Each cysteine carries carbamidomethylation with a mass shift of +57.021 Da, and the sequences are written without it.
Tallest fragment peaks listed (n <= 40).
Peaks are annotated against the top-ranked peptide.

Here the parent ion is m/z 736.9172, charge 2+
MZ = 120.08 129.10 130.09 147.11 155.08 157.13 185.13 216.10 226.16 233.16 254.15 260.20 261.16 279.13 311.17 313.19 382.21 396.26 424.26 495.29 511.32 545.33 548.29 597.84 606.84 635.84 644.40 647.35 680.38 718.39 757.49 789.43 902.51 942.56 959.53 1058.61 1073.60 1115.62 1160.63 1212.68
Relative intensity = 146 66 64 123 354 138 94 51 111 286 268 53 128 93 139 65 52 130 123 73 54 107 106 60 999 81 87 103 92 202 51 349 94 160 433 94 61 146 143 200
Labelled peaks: 942.56: y9 | 1160.63: y11 | 157.13: a2 | 147.11: y1 | 545.33: y5 | 185.13: b2 | 644.40: y6 | 635.84: y12-H2O++ | 129.10: y1-H2O | 313.19: b3 | 130.09: y1-NH3 | 1073.60: y10 | 260.20: y2 | 382.21: b4-H2O | 757.49: y7
Peptide matches:
- ALQSMGQIVGEVLK (strong, 90%)
Elemental formula: C64H113N17O20S
Precursor mass error: +8.8 ppm
Bonds covered: 9 of 13
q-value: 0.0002
Protein match: AAA+ ATPase domain-containing protein (PSYICH_LOCUS13174, A0A9P0GLE8)
Organism: Psylliodes chrysocephalus
Observed mass: 1471.820 Da
Residues whose order the peaks leave open: A1-L2, G6-Q7, G10-V12

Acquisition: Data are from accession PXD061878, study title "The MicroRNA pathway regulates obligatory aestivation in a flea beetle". The sample was prepared from Psylliodes chrysocephalus. Proteins were proteolysed with trypsin. Fragmentation by HCD; spectra measured on Q Exactive.